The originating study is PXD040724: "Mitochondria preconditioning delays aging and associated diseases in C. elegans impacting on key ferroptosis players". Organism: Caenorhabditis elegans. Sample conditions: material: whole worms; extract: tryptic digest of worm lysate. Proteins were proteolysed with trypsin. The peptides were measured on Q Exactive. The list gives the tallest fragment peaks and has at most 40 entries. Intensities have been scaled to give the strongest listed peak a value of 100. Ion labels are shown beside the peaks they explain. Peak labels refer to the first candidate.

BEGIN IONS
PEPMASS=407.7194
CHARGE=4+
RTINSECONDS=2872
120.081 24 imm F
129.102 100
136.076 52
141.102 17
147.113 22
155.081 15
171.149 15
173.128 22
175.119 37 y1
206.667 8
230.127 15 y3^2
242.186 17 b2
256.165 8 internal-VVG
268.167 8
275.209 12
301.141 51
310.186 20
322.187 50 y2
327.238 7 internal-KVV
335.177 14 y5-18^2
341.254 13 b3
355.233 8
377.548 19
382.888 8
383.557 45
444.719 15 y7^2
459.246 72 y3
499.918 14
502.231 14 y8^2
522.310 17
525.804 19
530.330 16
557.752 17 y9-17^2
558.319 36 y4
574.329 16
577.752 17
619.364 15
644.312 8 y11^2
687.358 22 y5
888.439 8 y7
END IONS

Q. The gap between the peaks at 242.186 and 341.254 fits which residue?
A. Here the gap is 99.068, a match for valine (V) with its residue mass of 99.068.

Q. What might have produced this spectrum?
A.
- IKVVGQDSNEVHFR | 99%

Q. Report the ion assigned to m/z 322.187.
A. The ion y2 gives the peak at m/z 322.187; it corresponds to the last 2 residues (FR), charge 1+.